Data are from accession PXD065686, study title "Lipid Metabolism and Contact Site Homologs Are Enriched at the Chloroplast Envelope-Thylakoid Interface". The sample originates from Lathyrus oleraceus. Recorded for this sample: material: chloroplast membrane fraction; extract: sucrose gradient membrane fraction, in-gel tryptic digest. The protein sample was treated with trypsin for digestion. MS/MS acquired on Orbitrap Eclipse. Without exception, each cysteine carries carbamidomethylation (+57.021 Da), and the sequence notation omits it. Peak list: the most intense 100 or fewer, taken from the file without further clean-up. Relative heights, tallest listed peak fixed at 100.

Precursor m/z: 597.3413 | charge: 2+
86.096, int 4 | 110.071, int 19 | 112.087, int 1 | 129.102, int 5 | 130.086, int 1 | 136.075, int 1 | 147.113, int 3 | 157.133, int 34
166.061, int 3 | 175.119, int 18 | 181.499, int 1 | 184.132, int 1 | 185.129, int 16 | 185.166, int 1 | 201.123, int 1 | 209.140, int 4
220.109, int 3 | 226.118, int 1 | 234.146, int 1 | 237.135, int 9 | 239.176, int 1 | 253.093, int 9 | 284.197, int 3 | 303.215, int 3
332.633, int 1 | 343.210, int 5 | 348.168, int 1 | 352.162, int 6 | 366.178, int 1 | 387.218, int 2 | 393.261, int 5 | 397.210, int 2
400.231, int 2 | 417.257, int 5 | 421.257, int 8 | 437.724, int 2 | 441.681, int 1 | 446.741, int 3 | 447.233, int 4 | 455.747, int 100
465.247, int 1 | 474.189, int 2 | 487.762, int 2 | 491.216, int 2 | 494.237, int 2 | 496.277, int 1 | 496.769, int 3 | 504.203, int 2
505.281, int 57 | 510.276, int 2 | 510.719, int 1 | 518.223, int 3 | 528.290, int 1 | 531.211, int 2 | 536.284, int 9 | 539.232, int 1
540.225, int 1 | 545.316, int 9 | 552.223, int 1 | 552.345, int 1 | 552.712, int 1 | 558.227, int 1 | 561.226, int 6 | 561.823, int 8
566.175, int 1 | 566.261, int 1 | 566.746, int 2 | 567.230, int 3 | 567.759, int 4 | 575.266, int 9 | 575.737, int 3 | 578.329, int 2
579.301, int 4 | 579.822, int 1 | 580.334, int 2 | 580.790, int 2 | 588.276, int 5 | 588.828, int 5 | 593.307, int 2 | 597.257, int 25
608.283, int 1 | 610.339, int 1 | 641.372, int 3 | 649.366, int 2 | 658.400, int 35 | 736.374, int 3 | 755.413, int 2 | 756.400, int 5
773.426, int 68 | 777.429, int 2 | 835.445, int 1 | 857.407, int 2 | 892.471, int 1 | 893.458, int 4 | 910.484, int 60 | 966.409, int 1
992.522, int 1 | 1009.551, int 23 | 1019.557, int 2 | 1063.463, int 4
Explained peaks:
175.119 → y1
303.215 → y2
417.257 → y3
545.316 → y4
658.400 → y5
773.426 → y6
387.218 → y6++
910.484 → y7
455.747 → y7++
1009.551 → y8
505.281 → y8++
561.823 → y9++
185.129 → b2
284.197 → b3
421.257 → b4
536.284 → b5
649.366 → b6
777.429 → b7
1019.557 → b9
400.231 → y3-NH3
528.290 → y4-NH3
641.372 → y5-NH3
755.413 → y6-H2O
756.400 → y6-NH3
892.471 → y7-H2O
893.458 → y7-NH3
446.741 → y7-H2O++
447.233 → y7-NH3++
992.522 → y8-NH3
496.277 → y8-H2O++
496.769 → y8-NH3++
437.724 → b8-NH3++
157.133 → a2
393.261 → a4
588.828 → precursor-NH3++
209.140 → internal VH-CO
237.135 → internal VH
253.093 → internal HD
352.162 → internal VHD
366.178 → internal HDL
465.247 → internal IVHD
494.237 → internal HDLQ
86.096 → Imm-L/I
110.071 → Imm-H
112.087 → Imm-R-NH3
Potential peptides:
  AIVHDLQNKR, secure, 99%
Elemental formula: C51H88N18O15 | Matched intensity: 80% | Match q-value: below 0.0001 | Protein: Large ribosomal subunit protein uL4c (KIW84_046333, A0A9D4XMU7) | Position in protein: 89-98 | Residues the ladder does not order: none